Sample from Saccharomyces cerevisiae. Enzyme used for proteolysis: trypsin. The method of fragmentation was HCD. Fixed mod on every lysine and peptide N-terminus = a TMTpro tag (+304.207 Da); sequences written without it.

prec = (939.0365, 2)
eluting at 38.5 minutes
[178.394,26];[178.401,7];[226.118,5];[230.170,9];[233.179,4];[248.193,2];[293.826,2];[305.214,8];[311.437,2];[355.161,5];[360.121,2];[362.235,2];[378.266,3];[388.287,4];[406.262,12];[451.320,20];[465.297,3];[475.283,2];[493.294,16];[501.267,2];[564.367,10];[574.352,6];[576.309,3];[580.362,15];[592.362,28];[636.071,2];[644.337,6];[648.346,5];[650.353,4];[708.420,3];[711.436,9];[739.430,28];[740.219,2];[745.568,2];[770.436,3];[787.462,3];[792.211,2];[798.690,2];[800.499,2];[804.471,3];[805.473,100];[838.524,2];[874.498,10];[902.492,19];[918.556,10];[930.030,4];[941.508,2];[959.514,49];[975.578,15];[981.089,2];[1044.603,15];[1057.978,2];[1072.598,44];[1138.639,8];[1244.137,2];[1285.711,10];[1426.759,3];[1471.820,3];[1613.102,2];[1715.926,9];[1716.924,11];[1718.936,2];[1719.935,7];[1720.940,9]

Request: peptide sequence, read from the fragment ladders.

The 2+ precursor ion, m/z 939.0365, has neutral mass 1876.058 Da.

Starting from water plus a proton (19.018), the y series reads from the C-terminus:
y1 451.320: +432.302 = K(+304.21)
y2 580.362: +129.042 = E
y3 708.420: +128.058 = Q
y4 805.473: +97.053 = P
y5 918.556: +113.083 = L/I
y6 975.578: +57.022 = G
y7 1138.639: +163.061 = Y
y8 1285.711: +147.072 = F
y10 1471.820: +186.109 = tentatively S + V, order unknown
Difference between MH+ and the last y ion: 405.25 = T with the terminal +304.21

Reading from the N-terminal end, the b series starts at a proton (1.007):
b1 406.262: +405.255 = T with the terminal +304.21
b2 493.294: +87.032 = S
b3 592.362: +99.068 = V
b4 739.430: +147.068 = F
b5 902.492: +163.062 = Y
b6 959.514: +57.022 = G
b7 1072.598: +113.084 = L/I
b 1426.759: +354.161 = an open gap
MH+ - H2O - last b ion: 432.30 = K(+304.21)

Peptide: TSVFYGLPQEK | calculated mass: 1876.059 Da. Caveat: nothing in these steps tells L from I.

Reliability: confident, 99%
Annotated peaks:
mz,ion
226.118,int(PQ)
305.214,intact tag
355.161,int(PQE)
378.266,a1
406.262,b1
451.320,y1
465.297,a2
475.283,b2-H2O
493.294,b2
564.367,a3
574.352,b3-H2O
580.362,y2
592.362,b3
708.420,y3
711.436,a4
739.430,b4
787.462,y4-H2O
805.473,y4
874.498,a5
902.492,b5
918.556,y5
930.030,parent-H2O²⁺
941.508,b6-H2O
959.514,b6
975.578,y6
1044.603,a7
1072.598,b7
1138.639,y7
1285.711,y8
1426.759,b10
1471.820,y10